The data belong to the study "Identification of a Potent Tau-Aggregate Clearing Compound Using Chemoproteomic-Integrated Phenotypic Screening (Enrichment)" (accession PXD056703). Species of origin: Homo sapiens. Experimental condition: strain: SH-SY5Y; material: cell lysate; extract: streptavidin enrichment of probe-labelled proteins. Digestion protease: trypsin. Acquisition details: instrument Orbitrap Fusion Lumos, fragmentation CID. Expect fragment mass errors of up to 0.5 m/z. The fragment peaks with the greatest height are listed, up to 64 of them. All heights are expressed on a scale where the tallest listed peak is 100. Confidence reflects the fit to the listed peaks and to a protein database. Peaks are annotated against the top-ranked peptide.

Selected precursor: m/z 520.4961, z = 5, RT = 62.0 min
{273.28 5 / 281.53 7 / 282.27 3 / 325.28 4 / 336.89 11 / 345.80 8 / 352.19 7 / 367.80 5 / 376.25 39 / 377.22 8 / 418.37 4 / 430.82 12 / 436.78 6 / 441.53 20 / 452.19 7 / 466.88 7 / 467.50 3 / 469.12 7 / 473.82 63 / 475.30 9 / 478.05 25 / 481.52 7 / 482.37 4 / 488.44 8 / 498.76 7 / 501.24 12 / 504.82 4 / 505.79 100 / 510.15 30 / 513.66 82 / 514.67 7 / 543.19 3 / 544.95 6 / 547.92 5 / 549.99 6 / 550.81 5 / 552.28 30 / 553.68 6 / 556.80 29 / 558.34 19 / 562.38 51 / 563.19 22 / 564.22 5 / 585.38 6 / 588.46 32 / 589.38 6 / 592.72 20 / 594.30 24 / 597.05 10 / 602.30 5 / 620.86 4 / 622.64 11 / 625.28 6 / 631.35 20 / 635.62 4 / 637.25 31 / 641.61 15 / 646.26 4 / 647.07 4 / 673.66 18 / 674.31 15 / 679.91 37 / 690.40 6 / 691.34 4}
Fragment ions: 376.25 = y(1) +K(+229.16) | 562.38 = y(2) +W | 690.40 = y(3) +Q | 622.64 = y(9)+++ | 641.61 = y(10)+++ +G | 352.19 = b(3) +TLH | 594.30 = b(12)+++ | 637.25 = b(13)+++ +E | 679.91 = b(14)+++ +Q | 377.22 = y(1) isotope | 563.19 = y(2) isotope
Best hit: TLHPDLGTDK(+229.16)DK(+229.16)EQWK(+229.16)
Match confidence: high, 99%
Mods: a TMT 6/10/11-plex tag on K10, a TMT 6/10/11-plex tag on K12 and a TMT 6/10/11-plex tag on K16
Chemical formula: C108[13C]12H191N26[15N]3O34
Theoretical neutral mass: 2597.4422 Da
Mass error: +0.7 ppm
Backbone bonds with an ion: 7 of 15
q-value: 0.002